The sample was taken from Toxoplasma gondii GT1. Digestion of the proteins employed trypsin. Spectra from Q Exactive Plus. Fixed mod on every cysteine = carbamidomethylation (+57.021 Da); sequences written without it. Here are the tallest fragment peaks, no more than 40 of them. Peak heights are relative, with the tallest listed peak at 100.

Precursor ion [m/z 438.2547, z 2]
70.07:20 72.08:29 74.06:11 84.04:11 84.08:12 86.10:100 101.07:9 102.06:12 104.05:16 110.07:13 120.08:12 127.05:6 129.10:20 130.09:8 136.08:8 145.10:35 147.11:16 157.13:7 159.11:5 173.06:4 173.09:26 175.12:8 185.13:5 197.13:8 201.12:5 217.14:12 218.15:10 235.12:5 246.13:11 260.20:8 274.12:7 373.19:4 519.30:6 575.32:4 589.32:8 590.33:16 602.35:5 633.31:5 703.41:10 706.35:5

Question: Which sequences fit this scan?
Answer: TAIAMAVAK [99%]

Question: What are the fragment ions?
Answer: 72.08 (imm V), 74.06 (a1), 84.08 (imm K-NH3), 86.10 (imm L/I), 104.05 (imm M), 129.10 (y1-H2O), 130.09 (y1-NH3), 145.10 (a2), 147.11 (y1), 157.13 (internal AI-CO), 173.09 (b2), 185.13 (internal AI), 201.12 (y2-NH3), 218.15 (y2), 274.12 (internal AMA), 373.19 (internal AMAV), 519.30 (y5), 590.33 (y6), 703.41 (y7)